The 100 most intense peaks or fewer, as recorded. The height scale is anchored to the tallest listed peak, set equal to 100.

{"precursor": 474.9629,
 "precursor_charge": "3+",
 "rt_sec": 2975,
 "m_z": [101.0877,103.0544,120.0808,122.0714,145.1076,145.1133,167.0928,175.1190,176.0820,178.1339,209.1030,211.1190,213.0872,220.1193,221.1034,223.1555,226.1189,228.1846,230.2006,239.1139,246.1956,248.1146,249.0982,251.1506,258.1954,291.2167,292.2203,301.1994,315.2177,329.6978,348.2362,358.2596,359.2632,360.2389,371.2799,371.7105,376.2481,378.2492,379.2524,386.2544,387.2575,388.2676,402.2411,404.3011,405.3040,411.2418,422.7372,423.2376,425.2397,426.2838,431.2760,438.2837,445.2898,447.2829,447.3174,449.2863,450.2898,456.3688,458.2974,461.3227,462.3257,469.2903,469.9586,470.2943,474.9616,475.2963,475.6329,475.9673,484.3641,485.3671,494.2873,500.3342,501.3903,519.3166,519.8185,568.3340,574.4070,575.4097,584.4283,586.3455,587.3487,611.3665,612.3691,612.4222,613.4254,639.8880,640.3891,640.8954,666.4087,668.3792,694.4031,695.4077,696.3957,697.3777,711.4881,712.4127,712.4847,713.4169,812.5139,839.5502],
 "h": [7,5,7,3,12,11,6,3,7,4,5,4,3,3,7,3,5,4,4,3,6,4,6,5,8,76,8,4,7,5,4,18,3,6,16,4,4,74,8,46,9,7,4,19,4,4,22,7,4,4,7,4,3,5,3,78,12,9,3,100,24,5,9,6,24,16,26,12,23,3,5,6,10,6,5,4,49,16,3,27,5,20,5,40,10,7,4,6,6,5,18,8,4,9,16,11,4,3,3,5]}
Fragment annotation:
y1 +K[iTRAQ4plex]: 291.2167
y2 +L: 404.3011
y3 +G: 461.3227
y4 +L: 574.4070
y6 +TH: 812.5139
y8^2+ +PQ: 519.3166
b1 +[iTRAQ4plex]-L: 258.1954
b2 +G: 315.2177
b3 +A: 386.2544
b5 +PQ: 611.3665
b6 +T: 712.4127
b7^2+ +H: 425.2397
b6-H2O: 694.4031
a1: 230.2006
a3: 358.2596
p-NH3^3+: 469.2903
p^3+: 474.9616
GAP internal: 226.1189
y1 13C: 292.2203
a3 13C: 359.2632
b3 13C: 387.2575
y2 13C: 405.3040
y3 13C: 462.3257
p^3+ 13C: 475.2963
p^3+ 13C2: 475.6329
p^3+ 13C3: 475.9673
y8^2+ 13C: 519.8185
y4 13C: 575.4097
b5 13C: 612.3691
b6-H2O 13C: 695.4077
b6 13C: 713.4169
Possible sequences:
1) [iTRAQ4plex]-LGAPQTHLGLK[iTRAQ4plex]	0.99
PTMs: an iTRAQ 4-plex tag on the N-terminus and an iTRAQ 4-plex tag on K11 | Theoretical neutral mass: 1421.8598 Da | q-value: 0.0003 | Precursor neutral mass: 1421.867 Da | Order not shown by the fragments: P4-Q5

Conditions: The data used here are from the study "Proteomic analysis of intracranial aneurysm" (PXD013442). Organism: Homo sapiens. Sample details: material: brain vessel tissue; groups in itraq mix: control and three intracranial aneurysm subgroups (pooled). The protease used was trypsin. The instrument in this experiment was LTQ Orbitrap; ions were fragmented by HCD.